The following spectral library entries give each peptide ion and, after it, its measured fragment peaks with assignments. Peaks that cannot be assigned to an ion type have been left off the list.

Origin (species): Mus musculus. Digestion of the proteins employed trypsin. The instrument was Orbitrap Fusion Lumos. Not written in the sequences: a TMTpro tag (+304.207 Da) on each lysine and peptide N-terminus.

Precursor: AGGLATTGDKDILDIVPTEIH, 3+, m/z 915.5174
110.071(359) [imm(H)] 156.077(1000) [y1] 181.097(117) [PT-H2O internal] 199.108(92) [PT internal] 269.161(331) [y2]
305.214(100) [intact tag] 310.140(178) [PTE-H2O internal] 328.151(315) [PTE internal] 376.251(100) [b1] 398.204(64) [y3]
433.273(60) [b2] 441.235(169) [PTEI internal] 490.294(106) [b3] 578.293(79) [y5-H2O] 596.304(392) [y5]
603.380(189) [b4] 674.417(244) [b5] 775.464(105) [b6] 969.047(490) [b14(2+)] 1048.555(125) [b9]
1075.119(150) [b16(2+)] 1595.891(315) [b11] 1708.977(152) [b12] 1822.065(135) [b13] 2050.169(276) [b15]
Confidence: secure